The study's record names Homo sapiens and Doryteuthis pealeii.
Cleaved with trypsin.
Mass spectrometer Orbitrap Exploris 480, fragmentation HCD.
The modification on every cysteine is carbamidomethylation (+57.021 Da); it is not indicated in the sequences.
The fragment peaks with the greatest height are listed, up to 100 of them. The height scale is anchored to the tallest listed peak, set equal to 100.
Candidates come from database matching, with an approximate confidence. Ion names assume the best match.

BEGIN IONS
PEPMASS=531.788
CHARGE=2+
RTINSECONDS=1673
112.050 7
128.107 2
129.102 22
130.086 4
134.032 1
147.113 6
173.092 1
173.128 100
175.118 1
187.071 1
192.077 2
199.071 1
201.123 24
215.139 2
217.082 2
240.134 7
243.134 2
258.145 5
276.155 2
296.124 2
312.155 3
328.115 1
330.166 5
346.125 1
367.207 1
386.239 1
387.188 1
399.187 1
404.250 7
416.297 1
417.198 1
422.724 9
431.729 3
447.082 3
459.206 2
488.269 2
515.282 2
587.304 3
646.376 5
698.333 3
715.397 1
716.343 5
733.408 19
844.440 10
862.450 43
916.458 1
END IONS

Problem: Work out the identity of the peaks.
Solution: y1 +K at 147.113 | y2 +E at 276.155 | y3 +K at 404.250 | y5 +LE at 646.376 | y6 +S at 733.408 | y6++ at 367.207 | y7 +E at 862.450 | y7++ at 431.729 | y8++ +I at 488.269 | b2 +SI at 201.123 | b3 +E at 330.166 | b4 +S at 417.198 | b8 at 916.458 | y1-H2O at 129.102 | y1-NH3 at 130.086 | y2-H2O at 258.145 | y3-H2O at 386.239 | y4-H2O at 515.282 | y6-H2O at 715.397 | y7-H2O at 844.440 | y7-H2O++ at 422.724 | b3-H2O at 312.155 | b4-H2O at 399.187 | a2 at 173.128 | int. ES-H2O at 199.071 | int. IE-CO at 215.139 | int. ES at 217.082 | int. IE at 243.134 | int. EKE at 387.188 | int. ESLE at 459.206

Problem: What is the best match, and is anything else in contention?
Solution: SIESLEKEK, confident

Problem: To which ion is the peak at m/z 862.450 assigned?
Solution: m/z 862.450 represents y7, namely the last 7 residues (ESLEKEK), charge 1+.

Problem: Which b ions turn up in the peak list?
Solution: b2, b3, b4 and b8.